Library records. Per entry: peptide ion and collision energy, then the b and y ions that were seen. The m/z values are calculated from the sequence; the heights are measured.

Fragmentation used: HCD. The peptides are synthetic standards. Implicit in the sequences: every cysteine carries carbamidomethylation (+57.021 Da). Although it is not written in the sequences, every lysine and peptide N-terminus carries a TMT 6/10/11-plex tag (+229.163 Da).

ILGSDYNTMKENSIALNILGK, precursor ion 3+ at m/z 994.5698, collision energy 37
343.254 -> 1000 [b1+]
376.276 -> 700 [y1+]
433.297 -> 950 [y2+]
456.338 -> 430 [b2+]
513.360 -> 140 [b3+]
546.381 -> 710 [y3+]
600.392 -> 100 [b4+]
659.465 -> 210 [y4+]
715.419 -> 500 [b5+]
773.508 -> 470 [y5+]
791.439 -> 230 [b10++]
855.960 -> 340 [b11++]
879.548 -> 130 [y12++]
886.592 -> 330 [y6+]
912.982 -> 200 [b12++]
956.498 -> 560 [b13++]
1013.040 -> 310 [b14++]
1048.559 -> 330 [b15++]
1105.101 -> 160 [b16++]
1134.145 -> 220 [y16++]
1162.122 -> 410 [b17++]
1218.664 -> 140 [b18++]
1263.686 -> 140 [y19++]
1320.228 -> 160 [y20++]

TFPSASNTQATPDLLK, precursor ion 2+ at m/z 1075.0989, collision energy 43
331.218 -> 1000 [b1+]
376.276 -> 700 [y1+]
478.286 -> 510 [b2+]
489.360 -> 220 [y2+]
575.339 -> 20 [b3+]
602.444 -> 290 [y3+]
662.371 -> 130 [b4+]
717.471 -> 30 [y4+]
733.408 -> 90 [b5+]
814.524 -> 240 [y5+]
820.440 -> 60 [b6+]
915.571 -> 40 [y6+]
934.483 -> 70 [b7+]
986.608 -> 30 [y7+]
1035.531 -> 30 [b8+]
1163.589 -> 40 [b9+]
1234.627 -> 20 [b10+]

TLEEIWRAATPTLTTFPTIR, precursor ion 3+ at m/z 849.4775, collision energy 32
175.119 -> 526 [y1+]
288.203 -> 53 [y2+]
331.218 -> 158 [b1+]
444.302 -> 105 [b2+]
486.303 -> 158 [y4+]
573.345 -> 158 [b3+]
579.329 -> 211 [b7++]
633.372 -> 105 [y5+]
650.367 -> 53 [b9++]
700.890 -> 158 [b10++]
702.387 -> 263 [b4+]
734.420 -> 53 [y6+]
799.941 -> 105 [b12++]
815.471 -> 316 [b5+]
835.467 -> 1000 [y7+]
856.483 -> 105 [b13++]
907.006 -> 53 [b14++]
923.023 -> 105 [y16++]
948.551 -> 105 [y8+]
957.530 -> 105 [b15++]
987.544 -> 53 [y17++]
1146.652 -> 158 [y10+]

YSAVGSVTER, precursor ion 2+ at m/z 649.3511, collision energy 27
175.119 -> 1000 [y1+]
304.162 -> 50 [y2+]
393.234 -> 540 [b1+]
405.209 -> 60 [y3+]
480.266 -> 140 [b2+]
551.303 -> 180 [b3+]
648.331 -> 170 [y6+]
707.393 -> 50 [b5+]
893.493 -> 150 [b7+]
905.469 -> 230 [y9+]
994.541 -> 50 [b8+]
1123.583 -> 220 [b9+]

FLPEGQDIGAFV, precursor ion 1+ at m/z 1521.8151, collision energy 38
265.155 -> 20 [y2+]
377.239 -> 1000 [b1+]
490.323 -> 550 [b2+]
587.375 -> 20 [b3+]
716.418 -> 90 [b4+]
773.440 -> 40 [b5+]
901.498 -> 40 [b6+]
1016.525 -> 200 [b7+]
1129.609 -> 10 [b8+]
1186.631 -> 30 [b9+]
1257.668 -> 10 [b10+]

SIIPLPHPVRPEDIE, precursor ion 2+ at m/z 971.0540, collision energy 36
317.202 -> 460 [b1+]
430.286 -> 890 [b2+]
543.370 -> 980 [b3+]
640.423 -> 40 [b4+]
670.424 -> 60 [b10++]
753.507 -> 290 [b5+]
783.472 -> 110 [b12++]
840.985 -> 660 [b13++]
954.489 -> 250 [y8+]
987.619 -> 40 [b7+]
1188.601 -> 400 [y10+]
1301.685 -> 50 [y11+]
1398.738 -> 1000 [y12+]
1511.822 -> 130 [y13+]